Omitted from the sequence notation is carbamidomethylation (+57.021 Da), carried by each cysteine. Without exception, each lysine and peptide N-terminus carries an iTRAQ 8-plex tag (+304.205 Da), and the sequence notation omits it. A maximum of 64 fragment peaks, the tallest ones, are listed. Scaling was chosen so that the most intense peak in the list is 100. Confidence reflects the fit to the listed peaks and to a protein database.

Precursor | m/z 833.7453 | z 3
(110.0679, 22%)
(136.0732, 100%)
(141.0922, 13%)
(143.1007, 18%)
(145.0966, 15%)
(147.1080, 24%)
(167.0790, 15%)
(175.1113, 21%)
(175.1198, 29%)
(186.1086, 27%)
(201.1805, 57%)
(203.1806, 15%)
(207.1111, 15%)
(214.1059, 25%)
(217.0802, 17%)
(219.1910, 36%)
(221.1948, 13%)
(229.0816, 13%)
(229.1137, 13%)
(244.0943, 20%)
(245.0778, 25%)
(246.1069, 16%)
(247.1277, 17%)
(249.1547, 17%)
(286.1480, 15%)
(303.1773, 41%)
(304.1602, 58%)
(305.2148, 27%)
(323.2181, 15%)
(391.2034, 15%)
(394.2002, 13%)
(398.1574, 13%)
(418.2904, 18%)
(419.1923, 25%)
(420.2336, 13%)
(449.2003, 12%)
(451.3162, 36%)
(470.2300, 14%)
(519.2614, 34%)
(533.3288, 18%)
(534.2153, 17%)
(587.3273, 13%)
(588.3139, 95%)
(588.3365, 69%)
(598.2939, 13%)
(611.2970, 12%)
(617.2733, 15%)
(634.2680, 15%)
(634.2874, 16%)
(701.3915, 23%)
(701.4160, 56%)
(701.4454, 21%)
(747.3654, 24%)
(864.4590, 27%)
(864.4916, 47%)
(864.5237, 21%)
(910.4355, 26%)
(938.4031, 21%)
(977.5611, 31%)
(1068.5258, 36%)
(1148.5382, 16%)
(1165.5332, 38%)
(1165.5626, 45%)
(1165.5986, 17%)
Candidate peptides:
1. PADIYLIDEPSAYLDSEQR - 99%
Elemental formula: C104[13C]7H171N26[15N]O38 | Precursor mass error: -13.7 ppm | Backbone bonds with an ion: 12 of 18 | Protein match: ABC transporter E family member (Ahy_Scaffold1g107279, A0A444WV33) | Location: 486-504 | Species: Arachis hypogaea | Residues the ladder does not order: P1-D3, I7-E9, S11-A12, S16-E17
Marked peaks: y1 at 175.1198, y2 at 303.1773, y4 at 519.2614, y5 at 634.2874, y6 at 747.3654, y7 at 910.4355, y9 at 1068.5258, y10 at 1165.5626, b3 at 588.3365, b4 at 701.4160, b5 at 864.4916, b6 at 977.5611, y2-17 at 286.1480, y10-17 at 1148.5382, Imm-Y at 136.0732, tag ion at 305.2148

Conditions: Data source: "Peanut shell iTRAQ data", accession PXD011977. Species: Arachis hypogaea. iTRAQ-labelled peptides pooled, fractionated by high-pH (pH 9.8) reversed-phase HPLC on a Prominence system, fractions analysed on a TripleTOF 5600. Conditions of this sample: run type: fraction series; material: shell; extract: high-pH reversed-phase peptide fraction; itraq channels: mixed treatment conditions. The proteins had been digested by trypsin. These spectra were measured on TripleTOF 5600.